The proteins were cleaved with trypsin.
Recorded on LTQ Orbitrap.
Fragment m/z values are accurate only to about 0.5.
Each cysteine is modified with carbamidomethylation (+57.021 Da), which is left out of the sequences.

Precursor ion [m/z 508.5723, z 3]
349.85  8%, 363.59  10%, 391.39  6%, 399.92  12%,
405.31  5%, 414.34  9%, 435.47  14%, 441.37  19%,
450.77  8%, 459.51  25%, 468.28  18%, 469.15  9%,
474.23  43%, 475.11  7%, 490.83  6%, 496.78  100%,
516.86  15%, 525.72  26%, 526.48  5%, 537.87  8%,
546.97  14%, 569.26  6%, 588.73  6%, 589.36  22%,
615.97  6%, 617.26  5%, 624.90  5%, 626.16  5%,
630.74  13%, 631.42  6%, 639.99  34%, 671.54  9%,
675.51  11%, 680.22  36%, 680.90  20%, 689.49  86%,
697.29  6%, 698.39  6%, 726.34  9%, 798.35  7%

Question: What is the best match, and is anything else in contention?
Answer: SDRDDHTQHWVK
Certainty: 0.99
Competing matches: n/a

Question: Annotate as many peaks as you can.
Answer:
- 569.26: y4
- 697.29: y5
- 798.35: y6
- 399.92: y6(2+)
- 468.28: y7(2+)
- 525.72: y8(2+)
- 441.37: y10(3+)
- 474.23: b4
- 589.36: b5
- 726.34: b6
- 363.59: b6(2+)
- 546.97: b9(2+)
- 639.99: b10(2+)
- 689.49: b11(2+)
- 537.87: b9-H2O(2+)
- 414.34: b7(2+) or y3-H2O
- 475.11: b4 M+1

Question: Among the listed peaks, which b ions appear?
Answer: b4, b5, b6, b9, b10 and b11.

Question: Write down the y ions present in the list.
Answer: y4, y5, y6, y7, y8 and y10.